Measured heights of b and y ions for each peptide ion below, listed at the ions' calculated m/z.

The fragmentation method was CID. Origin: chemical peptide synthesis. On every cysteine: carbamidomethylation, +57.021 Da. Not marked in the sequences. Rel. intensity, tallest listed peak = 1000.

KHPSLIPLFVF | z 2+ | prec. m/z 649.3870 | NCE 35
(265.155,36) = y2
(266.161,20) = b2
(282.169,1) = b5^2+
(363.214,2) = b3
(387.237,2) = b7^2+
(412.223,13) = y3
(443.779,4) = b8^2+
(450.246,3) = b4
(517.313,130) = b9^2+
(525.307,5) = y4
(563.330,32) = b5
(566.847,1000) = b10^2+
(585.340,7) = y10^2+
(622.360,250) = y5
(676.414,266) = b6
(735.444,35) = y6
(773.467,6) = b7
(848.528,5) = y7
(886.551,46) = b8
(935.560,2) = y8
(1032.613,63) = y9
(1033.619,146) = b9
(1132.688,21) = b10
(1169.672,3) = y10

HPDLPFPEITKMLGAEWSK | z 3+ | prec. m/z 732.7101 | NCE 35
(210.616,1) = y3^2+
(234.145,107) = y2
(235.119,155) = b2
(275.137,16) = y4^2+
(339.166,26) = y6^2+
(350.146,37) = b3
(354.179,11) = b6^2+
(420.224,170) = y3
(461.229,81) = y8^2+
(463.230,82) = b4
(467.227,15) = b8^2+
(525.276,66) = y9^2+
(549.267,125) = y4
(560.283,30) = b5
(574.293,46) = b10^2+
(575.800,137) = y10^2+
(620.304,228) = y5
(632.342,179) = y11^2+
(638.340,68) = b11^2+
(677.325,670) = y6
(696.863,219) = y12^2+
(703.860,364) = b12^2+
(707.351,291) = b6
(745.390,186) = y13^2+
(760.403,123) = b13^2+
(788.913,52) = b14^2+
(790.409,293) = y7
(804.404,40) = b7
(818.924,58) = y14^2+
(824.432,71) = b15^2+
(867.450,554) = y15^2+
(888.953,72) = b16^2+
(921.450,625) = y8
(933.446,209) = b8
(981.506,954) = y17^2+
(981.993,954) = b17^2+
(1030.032,1000) = y18^2+
(1046.531,152) = b9
(1049.545,118) = y9
(1147.578,121) = b10
(1150.593,135) = y10
(1263.677,31) = y11
(1275.673,12) = b11
(1392.719,16) = y12
(1489.772,12) = y13
(1636.840,1) = y14
(1733.893,2) = y15

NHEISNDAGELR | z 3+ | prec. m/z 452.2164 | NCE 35
(175.119,55) = y1
(191.079,5) = b3^2+
(209.126,7) = y3^2+
(237.637,14) = y4^2+
(252.109,9) = b2
(273.156,85) = y5^2+
(288.203,136) = y2
(291.138,22) = b5^2+
(330.669,44) = y6^2+
(348.159,21) = b6^2+
(381.152,39) = b3
(387.691,96) = y7^2+
(405.672,403) = b7^2+
(417.246,129) = y3
(431.207,115) = y8^2+
(441.191,1000) = b8^2+
(469.702,37) = b9^2+
(474.267,929) = y4
(494.236,84) = b4
(534.223,67) = b10^2+
(545.304,217) = y5
(552.270,14) = y10^2+
(581.268,50) = b5
(590.765,39) = b11^2+
(620.799,18) = y11^2+
(660.331,69) = y6
(695.311,35) = b6
(774.374,19) = y7
(810.338,105) = b7
(881.375,5) = b8
(938.396,1) = b9

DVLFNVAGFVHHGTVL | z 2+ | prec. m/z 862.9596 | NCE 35
(328.187,47) = b3
(332.218,9) = y3
(389.239,25) = y4
(455.251,26) = y8^2+
(475.255,30) = b4
(519.280,38) = y10^2+
(526.298,89) = y5
(568.814,42) = y11^2+
(589.298,60) = b5
(600.314,45) = b11^2+
(663.357,170) = y6
(688.366,114) = b6
(697.354,62) = b13^2+
(699.370,189) = y13^2+
(747.878,687) = b14^2+
(755.912,149) = y14^2+
(759.404,103) = b7
(762.426,149) = y7
(797.412,1000) = b15^2+
(805.446,315) = y15^2+
(816.425,119) = b8
(909.494,100) = y8
(963.493,64) = b9
(966.516,316) = y9
(1037.553,475) = y10
(1062.562,90) = b10
(1136.621,114) = y11
(1199.621,61) = b11
(1250.664,156) = y12
(1336.680,15) = b12
(1393.701,16) = b13
(1397.732,35) = y13
(1494.749,32) = b14
(1510.817,5) = y14
(1609.885,2) = y15

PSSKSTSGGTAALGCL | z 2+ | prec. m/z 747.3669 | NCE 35
(272.124,16) = b3
(292.133,230) = y2
(349.154,217) = y3
(395.190,2) = b9^2+
(400.219,119) = b4
(462.238,222) = y4
(481.233,23) = b11^2+
(487.251,82) = b5
(516.751,48) = b12^2+
(533.275,237) = y5
(573.293,95) = b13^2+
(588.299,123) = b6
(601.804,62) = b14^2+
(604.312,140) = y6
(611.808,18) = y13^2+
(655.324,102) = y14^2+
(675.331,229) = b7
(681.820,244) = b15^2+
(698.840,58) = y15^2+
(705.360,51) = y7
(732.352,82) = b8
(762.381,47) = y8
(789.374,75) = b9
(819.403,168) = y9
(890.421,221) = b10
(906.435,164) = y10
(961.458,494) = b11
(1007.483,66) = y11
(1032.496,738) = b12
(1094.515,106) = y12
(1145.580,1000) = b13
(1202.601,304) = b14
(1222.610,43) = y13
(1309.642,79) = y14
(1362.632,3) = b15
(1396.674,34) = y15

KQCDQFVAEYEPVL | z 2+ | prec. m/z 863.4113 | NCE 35
(328.223,362) = y3
(417.191,5) = b3
(453.711,4) = b7^2+
(457.266,67) = y4
(489.229,23) = b8^2+
(532.218,27) = b4
(553.750,6) = b9^2+
(620.329,77) = y5
(635.282,24) = b10^2+
(660.277,40) = b5
(699.803,92) = b11^2+
(748.330,181) = b12^2+
(749.372,124) = y6
(797.864,347) = b13^2+
(807.345,116) = b6
(820.409,251) = y7
(906.414,397) = b7
(919.477,60) = y8
(977.451,242) = b8
(1066.546,39) = y9
(1106.494,296) = b9
(1194.604,20) = y10
(1269.557,260) = b10
(1309.631,5) = y11
(1398.599,1000) = b11
(1469.662,14) = y12
(1495.652,2) = b12
(1594.721,1) = b13
(1597.720,2) = y13

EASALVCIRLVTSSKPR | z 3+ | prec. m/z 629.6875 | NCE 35
(175.119,1) = y1
(201.087,31) = b2
(244.153,28) = y4^2+
(272.172,32) = y2
(287.669,23) = y5^2+
(288.119,25) = b3
(338.193,48) = y6^2+
(359.156,38) = b4
(387.727,39) = y7^2+
(400.267,29) = y3
(444.269,40) = y8^2+
(472.240,136) = b5
(487.299,80) = y4
(500.766,74) = b9^2+
(522.320,165) = y9^2+
(557.308,139) = b10^2+
(571.309,52) = b6
(574.331,127) = y5
(578.862,150) = y10^2+
(606.842,112) = b11^2+
(657.366,34) = b12^2+
(658.877,1000) = y11^2+
(675.378,382) = y6
(700.882,83) = b13^2+
(708.411,967) = y12^2+
(731.339,42) = b7
(764.953,546) = y13^2+
(774.447,72) = y7
(800.472,235) = y14^2+
(808.445,20) = b15^2+
(843.988,541) = y15^2+
(844.423,541) = b8
(856.972,31) = b16^2+
(879.506,57) = y16^2+
(887.531,73) = y8
(1000.524,21) = b9
(1043.632,1) = y9
(1113.609,24) = b10
(1156.716,2) = y10
(1212.677,13) = b11
(1313.725,3) = b12
(1400.757,2) = b13

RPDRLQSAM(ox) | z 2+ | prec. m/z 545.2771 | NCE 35
(166.053,411) = y1
(237.090,706) = y2
(254.161,1000) = b2
(263.148,25) = b4^2+
(324.122,52) = y3
(369.188,636) = b3
(383.720,240) = b6^2+
(418.700,272) = y7^2+
(427.236,132) = b7^2+
(452.181,143) = y4
(462.754,908) = b8^2+
(525.289,141) = b4
(565.265,20) = y5
(638.373,95) = b5
(721.366,506) = y6
(766.432,24) = b6
(836.393,797) = y7
(853.464,422) = b7
(924.501,468) = b8
(933.446,199) = y8

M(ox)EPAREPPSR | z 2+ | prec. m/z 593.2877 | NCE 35
(175.119,17) = y1
(262.151,6) = y2
(277.085,10) = b2
(293.153,1) = y5^2+
(301.142,2) = b5^2+
(359.204,7) = y3
(365.663,1) = b6^2+
(371.204,9) = y6^2+
(374.138,2) = b3
(414.189,7) = b7^2+
(445.175,4) = b4
(455.249,628) = y8^2+
(456.257,1000) = y4
(462.716,2) = b8^2+
(506.232,2) = b9^2+
(519.770,17) = y9^2+
(585.299,74) = y5
(601.276,24) = b5
(730.319,638) = b6
(741.400,3) = y6
(812.437,2) = y7
(827.372,10) = b7
(909.490,6) = y8
(1011.456,53) = b9
(1038.533,1) = y9

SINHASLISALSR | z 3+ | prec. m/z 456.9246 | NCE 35
(131.579,7) = y2^2+
(175.119,27) = y1
(188.121,5) = y3^2+
(201.123,24) = b2
(223.640,15) = y4^2+
(226.616,2) = b4^2+
(262.135,189) = b5^2+
(262.151,189) = y2
(267.156,269) = y5^2+
(305.651,8) = b6^2+
(315.166,39) = b3
(323.698,184) = y6^2+
(362.193,75) = b7^2+
(375.235,548) = y3
(380.240,18) = y7^2+
(446.272,331) = y4
(462.251,55) = b9^2+
(497.769,10) = b10^2+
(523.262,13) = b5
(527.804,4) = y10^2+
(533.304,1000) = y5
(554.311,156) = b11^2+
(584.825,52) = y11^2+
(610.294,47) = b6
(641.367,1) = y12^2+
(646.388,78) = y6
(723.378,406) = b7
(759.472,3) = y7
(836.462,202) = b8
(846.504,2) = y8
(917.541,1) = y9
(923.495,12) = b9
(994.532,27) = b10

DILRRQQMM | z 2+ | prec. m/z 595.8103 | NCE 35
(229.118,19) = b2
(281.099,23) = y2
(327.706,14) = b5^2+
(342.202,5) = b3
(347.162,5) = y5^2+
(391.735,31) = b6^2+
(409.157,7) = y3
(425.213,9) = y6^2+
(455.764,39) = b7^2+
(481.755,46) = y7^2+
(498.303,32) = b4
(521.285,91) = b8^2+
(537.216,17) = y4
(538.297,1000) = y8^2+
(654.405,23) = b5
(693.317,46) = y5
(782.463,9) = b6
(849.418,4) = y6
(910.522,4) = b7
(962.502,6) = y7
(1041.562,5) = b8

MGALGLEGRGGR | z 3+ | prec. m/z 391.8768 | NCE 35
(175.119,1) = y1
(189.069,50) = b2
(232.140,3) = y2
(251.646,47) = y5^2+
(260.106,105) = b3
(289.162,2) = y3
(316.167,22) = y6^2+
(373.190,92) = b4
(401.220,251) = y8^2+
(430.212,8) = b5
(443.234,1) = b9^2+
(457.762,214) = y9^2+
(493.281,169) = y10^2+
(500.256,1) = b11^2+
(502.284,2) = y5
(521.791,1000) = y11^2+
(543.296,3) = b6
(672.339,6) = b7

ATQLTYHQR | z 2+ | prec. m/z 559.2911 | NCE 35
(173.092,20) = b2
(175.119,47) = y1
(301.151,164) = b3
(302.154,25) = y4^2+
(303.178,269) = y2
(352.677,19) = y5^2+
(408.206,6) = b7^2+
(409.219,50) = y6^2+
(414.235,117) = b4
(440.236,422) = y3
(472.235,18) = b8^2+
(473.249,367) = y7^2+
(515.282,118) = b5
(523.773,300) = y8^2+
(603.300,605) = y4
(678.346,31) = b6
(704.347,1000) = y5
(815.405,197) = b7
(817.432,611) = y6
(943.463,92) = b8
(945.490,142) = y7
(1046.538,3) = y8